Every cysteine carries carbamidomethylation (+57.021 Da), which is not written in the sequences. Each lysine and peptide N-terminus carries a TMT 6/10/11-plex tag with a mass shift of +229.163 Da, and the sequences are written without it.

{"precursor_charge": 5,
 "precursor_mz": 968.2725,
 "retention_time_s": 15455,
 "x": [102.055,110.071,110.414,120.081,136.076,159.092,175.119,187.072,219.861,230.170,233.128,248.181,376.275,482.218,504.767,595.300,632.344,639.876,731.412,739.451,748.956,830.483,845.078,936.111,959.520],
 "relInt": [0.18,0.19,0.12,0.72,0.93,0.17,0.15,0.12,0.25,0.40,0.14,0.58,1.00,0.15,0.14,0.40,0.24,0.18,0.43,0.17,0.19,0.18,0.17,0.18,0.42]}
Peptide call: VSDTVVEPYNATLSIHQLVENTDETYCIDNEALYDICFR at M+1, low
Peak assignments: [(102.055, "immonium E"), (110.071, "immonium H"), (120.081, "immonium F"), (136.076, "immonium Y"), (175.119, "y1"), (230.170, "whole tag"), (482.218, "y3"), (595.300, "y4"), (632.344, "b4"), (731.412, "b5"), (830.483, "b6"), (959.520, "b7")]

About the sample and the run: Sampled organism(s): Mus musculus. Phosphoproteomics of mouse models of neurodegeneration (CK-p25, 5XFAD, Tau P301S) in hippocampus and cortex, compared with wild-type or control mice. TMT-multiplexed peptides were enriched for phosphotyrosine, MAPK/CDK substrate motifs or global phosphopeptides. Sample conditions: method: TMT labelled, phosphopeptide enrichment, LC-MS/MS. Peptides were generated by digestion with trypsin. How were the ions fragmented? By HCD.